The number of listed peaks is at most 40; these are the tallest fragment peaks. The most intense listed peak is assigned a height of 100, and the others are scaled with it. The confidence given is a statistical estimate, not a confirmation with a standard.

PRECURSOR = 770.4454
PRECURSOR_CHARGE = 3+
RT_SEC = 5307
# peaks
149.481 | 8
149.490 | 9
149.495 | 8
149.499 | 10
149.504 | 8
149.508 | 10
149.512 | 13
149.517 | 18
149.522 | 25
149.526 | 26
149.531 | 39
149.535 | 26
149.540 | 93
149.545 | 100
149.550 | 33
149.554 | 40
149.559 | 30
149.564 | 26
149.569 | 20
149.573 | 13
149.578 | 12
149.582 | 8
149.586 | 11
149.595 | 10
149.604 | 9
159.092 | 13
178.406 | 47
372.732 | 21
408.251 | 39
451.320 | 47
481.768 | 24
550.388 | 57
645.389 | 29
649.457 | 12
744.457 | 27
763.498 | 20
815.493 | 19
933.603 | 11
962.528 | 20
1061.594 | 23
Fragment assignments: 159.092 [imm(W)], 451.320 [y1], 550.388 [y2], 645.389 [b4], 649.457 [y3], 744.457 [b5], 763.498 [y4], 815.493 [b6], 933.603 [y6], 962.528 [b7], 1061.594 [b8]
Candidate: [TMTpro]-SGPVVAM[Oxidation]VWEGLNVVK[TMTpro] (very strong)
Chemical formula: C93[13C]14H175N21[15N]4O28S
Calculated monoisotopic mass: 2308.3110 Da
Matched intensity: 27%
Bonds covered: 10 of 15
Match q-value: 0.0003
Precursor neutral mass: 2308.314 Da
Residues whose order the peaks leave open: S1-V4, W9-E10, G11-L12

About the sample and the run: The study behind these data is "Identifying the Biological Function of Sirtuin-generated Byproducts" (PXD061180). The biological source of the sample is Homo sapiens. Conditions of this sample: strain: HCT116; material: cell lysate; extract: soluble fraction after 48-58 °C heat gradient; multiplexed treatments: water control, O-acetyl-ADP-ribose, ADP-ribose, nicotinamide, NAD, AMP (1 mM each). Digested with trypsin. MS/MS on Orbitrap Fusion Lumos, fragmentation by HCD.